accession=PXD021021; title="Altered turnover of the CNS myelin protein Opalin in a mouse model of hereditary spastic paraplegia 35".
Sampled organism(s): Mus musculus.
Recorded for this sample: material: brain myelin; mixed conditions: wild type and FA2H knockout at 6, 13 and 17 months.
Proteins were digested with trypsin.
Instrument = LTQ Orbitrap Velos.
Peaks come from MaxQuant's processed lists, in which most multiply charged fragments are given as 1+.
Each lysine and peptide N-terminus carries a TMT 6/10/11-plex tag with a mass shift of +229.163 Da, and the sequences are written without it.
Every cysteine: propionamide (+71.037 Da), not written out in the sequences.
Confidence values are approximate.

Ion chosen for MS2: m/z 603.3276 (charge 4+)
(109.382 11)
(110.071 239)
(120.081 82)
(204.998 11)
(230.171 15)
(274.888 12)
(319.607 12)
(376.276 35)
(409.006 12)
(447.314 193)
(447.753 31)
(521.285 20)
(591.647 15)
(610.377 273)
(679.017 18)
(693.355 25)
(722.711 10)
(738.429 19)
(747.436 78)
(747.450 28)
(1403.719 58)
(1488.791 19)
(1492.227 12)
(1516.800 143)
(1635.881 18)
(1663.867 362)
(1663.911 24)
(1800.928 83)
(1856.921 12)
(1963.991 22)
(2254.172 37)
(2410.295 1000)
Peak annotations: {"y1 +K": 376.28, "y2 +A": 447.31, "y3 +Y": 610.38, "y4 +H": 747.44, "y5^2 +F": 447.75, "y13": 1663.91, "b11": 1403.72, "b12 +I": 1516.80, "b13 +F": 1663.87, "b14 +H": 1800.93, "b15 +Y": 1963.99, "b16^3 +A": 679.02, "b11-18^2": 693.36, "a13": 1635.88, "prec": 2410.30, "immonium H": 110.07, "immonium F": 120.08, "tag ion": 230.17}
Ranked matches:
1. YQPEGGRDAISIFHYAK | 0.99
Formula: C105[13C]8H170N26[15N]2O30
Theoretical neutral mass: 2409.2847 Da
Matched intensity: 92%
Backbone bonds with an ion: 7 of 16
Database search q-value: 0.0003
Protein: Myelin protein P0 (Mpz, P27573)
Taxon: Mus musculus
Stretches of unproven order: Y1-E4, G5-S11